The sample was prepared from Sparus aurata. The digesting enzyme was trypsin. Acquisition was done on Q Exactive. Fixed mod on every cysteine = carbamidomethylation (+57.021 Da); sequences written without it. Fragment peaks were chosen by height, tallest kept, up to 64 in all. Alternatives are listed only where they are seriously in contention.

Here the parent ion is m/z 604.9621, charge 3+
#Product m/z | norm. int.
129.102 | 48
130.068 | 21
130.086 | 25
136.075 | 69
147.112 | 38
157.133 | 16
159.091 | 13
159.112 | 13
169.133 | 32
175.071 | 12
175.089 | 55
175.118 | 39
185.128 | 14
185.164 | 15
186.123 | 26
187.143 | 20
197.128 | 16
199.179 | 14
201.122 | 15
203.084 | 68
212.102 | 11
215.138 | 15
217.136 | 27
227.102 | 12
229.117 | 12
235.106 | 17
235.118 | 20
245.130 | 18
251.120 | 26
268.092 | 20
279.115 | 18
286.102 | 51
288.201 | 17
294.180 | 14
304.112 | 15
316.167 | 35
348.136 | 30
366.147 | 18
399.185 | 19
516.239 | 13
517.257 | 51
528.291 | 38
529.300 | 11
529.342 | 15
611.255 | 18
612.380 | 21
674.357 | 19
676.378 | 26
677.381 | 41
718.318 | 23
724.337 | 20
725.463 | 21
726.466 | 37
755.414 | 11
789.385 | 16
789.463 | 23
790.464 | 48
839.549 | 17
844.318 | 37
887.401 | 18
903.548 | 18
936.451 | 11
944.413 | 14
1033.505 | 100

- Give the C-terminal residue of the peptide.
  Lysine (K).

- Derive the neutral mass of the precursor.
  1811.864 Da; that is (m/z − 1.00728) times 3.

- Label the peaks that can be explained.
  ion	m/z
y1 +K	147.112
y5	674.357
y6 +D	789.385
y7 +F	936.451
y8 +P	1033.505
y8 2+	517.257
b2 +MA	203.084
b3 +I	316.167
y1-H2O	129.102
y1-NH3	130.086
a2	175.089
MFS-H2O internal	348.136
MFS internal	366.147
PFDHN internal	611.255
PFDHNL internal	724.337
Y immonium	136.075

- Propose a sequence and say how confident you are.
  1. MAIMFSVPFDHNLYK (probable)

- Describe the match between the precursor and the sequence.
  Compared with the calculated m/z (604.9652), the error amounts to -5.2 ppm.

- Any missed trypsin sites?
  Zero missed sites.

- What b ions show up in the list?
  b2 and b3.

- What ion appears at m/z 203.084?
  It is b2 at m/z 203.084: the first 2 residues (MA), charge 1+.